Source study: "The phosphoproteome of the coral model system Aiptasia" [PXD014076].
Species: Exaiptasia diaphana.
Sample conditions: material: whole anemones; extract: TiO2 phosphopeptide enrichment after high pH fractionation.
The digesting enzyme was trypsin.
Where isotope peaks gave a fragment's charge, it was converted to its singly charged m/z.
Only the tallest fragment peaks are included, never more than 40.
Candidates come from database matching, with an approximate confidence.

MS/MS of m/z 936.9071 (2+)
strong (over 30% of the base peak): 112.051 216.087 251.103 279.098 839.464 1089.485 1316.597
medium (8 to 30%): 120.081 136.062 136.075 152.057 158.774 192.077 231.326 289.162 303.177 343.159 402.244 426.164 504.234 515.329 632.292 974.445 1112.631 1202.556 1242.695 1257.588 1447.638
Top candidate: DYFMNIDNDIQNENK
Posterior probability: 0.99
Modified residues: none | Monoisotopic mass: 1871.7996 Da | Precursor error: +0.0 ppm | Intensity explained: 54% | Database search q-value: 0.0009 | Neutral mass: 1871.800 Da
Annotation:
1089.485,y9
1316.597,y11
279.098,b2
251.103,a2
426.164,b3
120.081,imm. F
1202.556,y10
1447.638,y12
632.292,y5
974.445,y8
343.159,internal NID
504.234,y4
136.075,imm. Y